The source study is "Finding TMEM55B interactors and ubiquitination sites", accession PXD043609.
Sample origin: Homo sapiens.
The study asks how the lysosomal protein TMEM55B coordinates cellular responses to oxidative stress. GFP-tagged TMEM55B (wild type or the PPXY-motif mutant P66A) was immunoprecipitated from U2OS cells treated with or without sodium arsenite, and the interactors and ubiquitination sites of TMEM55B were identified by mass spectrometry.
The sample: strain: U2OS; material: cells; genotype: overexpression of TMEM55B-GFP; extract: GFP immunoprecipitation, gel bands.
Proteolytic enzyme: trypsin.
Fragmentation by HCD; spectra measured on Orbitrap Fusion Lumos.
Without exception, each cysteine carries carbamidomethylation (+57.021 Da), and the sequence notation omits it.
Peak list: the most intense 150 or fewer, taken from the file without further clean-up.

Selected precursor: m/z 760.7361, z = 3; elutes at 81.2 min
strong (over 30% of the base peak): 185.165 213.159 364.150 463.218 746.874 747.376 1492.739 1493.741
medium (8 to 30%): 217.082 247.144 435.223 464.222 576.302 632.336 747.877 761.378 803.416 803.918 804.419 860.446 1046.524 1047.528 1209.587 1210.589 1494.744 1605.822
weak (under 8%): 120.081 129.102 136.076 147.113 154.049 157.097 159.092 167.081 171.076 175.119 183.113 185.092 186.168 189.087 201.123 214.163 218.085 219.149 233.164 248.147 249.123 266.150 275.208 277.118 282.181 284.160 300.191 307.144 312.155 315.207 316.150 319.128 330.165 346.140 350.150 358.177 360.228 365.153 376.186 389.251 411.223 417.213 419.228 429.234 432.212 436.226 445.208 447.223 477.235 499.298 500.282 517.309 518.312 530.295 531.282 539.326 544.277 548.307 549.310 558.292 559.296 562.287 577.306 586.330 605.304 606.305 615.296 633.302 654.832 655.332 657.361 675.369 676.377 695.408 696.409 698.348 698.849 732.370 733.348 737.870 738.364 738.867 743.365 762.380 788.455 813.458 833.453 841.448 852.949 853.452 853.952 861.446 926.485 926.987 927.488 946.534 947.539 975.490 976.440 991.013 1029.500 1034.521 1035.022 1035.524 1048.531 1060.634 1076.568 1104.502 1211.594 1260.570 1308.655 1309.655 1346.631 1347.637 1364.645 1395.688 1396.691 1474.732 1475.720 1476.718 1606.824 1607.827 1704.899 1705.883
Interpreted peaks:
120.081,Imm-F
129.102,y(1)-H2O+
136.076,Imm-Y
147.113,y(1)+
157.097,internal-PS-CO
159.092,Imm-W
167.081,internal-PS-H2O
183.113,internal-IS-H2O
185.092,internal-PS
185.165,a(2)+
186.168,a(2)+ 13C
189.087,internal-SE-CO
201.123,internal-IS
213.159,b(2)+
214.163,b(2)+ 13C
217.082,internal-SE
218.085,internal-SE 13C
219.149,internal-FV-CO
247.144,internal-FV
248.147,internal-FV 13C
249.123,internal-EF-CO
266.150,internal-PSV-H2O
275.208,y(2)+
277.118,internal-EF
282.181,b(3)-H2O+
284.160,internal-PSV
300.191,b(3)+
312.155,internal-ISE-H2O
330.165,internal-ISE
346.140,internal-SEF-H2O
350.150,internal-YW
358.177,internal-EFV-H2O
360.228,internal-FVI
364.150,internal-SEF
365.153,internal-SEF 13C
376.186,internal-EFV
389.251,y(3)+
411.223,b(4)-H2O+
429.234,b(4)+
447.223,internal-PSVY
463.218,internal-SEFV
464.222,internal-SEFV 13C
477.235,internal-ISEF
499.298,y(4)-H2O+
500.282,y(4)-NH3+
517.309,y(4)+
518.312,y(4)+ 13C
548.307,a(5)+
549.310,a(5)+ 13C
558.292,b(5)-H2O+
559.296,b(5)-H2O+ 13C
576.302,b(5)+
577.306,b(5)+ 13C
605.304,y(9)++
632.336,y(5)+
633.302,internal-PSVYW
654.832,y(10)++
655.332,y(10)++ 13C
657.361,b(6)-H2O+
675.369,b(6)+
676.377,b(6)+ 13C
698.348,y(11)++
698.849,y(11)++ 13C
732.370,internal-PSVYWV
737.870,y(12)-H2O++
738.364,y(12)-NH3++
738.867,y(12)-NH3++ 13C
743.365,y(6)-H2O+
746.874,y(12)++
747.376,y(12)++ 13C
747.877,y(12)++ 13C2
788.455,b(7)+
803.416,y(13)++
803.918,y(13)++ 13C
804.419,y(13)++ 13C2
852.949,y(14)++
853.452,y(14)++ 13C
853.952,y(14)++ 13C2
860.446,y(7)+
861.446,y(7)+ 13C
926.485,y(15)++
926.987,y(15)++ 13C
927.488,y(15)++ 13C2
991.013,y(16)++
1029.500,y(8)-NH3+
1034.521,y(17)++
1035.022,y(17)++ 13C
1035.524,y(17)++ 13C2
1046.524,y(8)+
1047.528,y(8)+ 13C
1048.531,y(8)+ 13C2
1209.587,y(9)+
1210.589,y(9)+ 13C
1211.594,y(9)+ 13C2
1308.655,y(10)+
1309.655,y(10)+ 13C
1395.688,y(11)+
1396.691,y(11)+ 13C
1474.732,y(12)-H2O+
1475.720,y(12)-NH3+
1476.718,y(12)-NH3+ 13C
1492.739,y(12)+
1493.741,y(12)+ 13C
1494.744,y(12)+ 13C2
1605.822,y(13)+
1606.824,y(13)+ 13C
1607.827,y(13)+ 13C2
1704.899,y(14)+
Matches: {"VISEFVIPSVYWVEDQNKK": "99%"}
PTMs: none; Calculated mass: 2279.1838 Da; Precursor mass error: +1.2 ppm; Intensity explained: 90%; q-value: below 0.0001; Protein: E3 ubiquitin-protein ligase makorin-2 (MKRN2, Q9H000); Residues: 293-311; Protein's organism: Homo sapiens; Neutral mass: 2279.186 Da; Order not fixed by the main ion series: V1-I2, V13-E14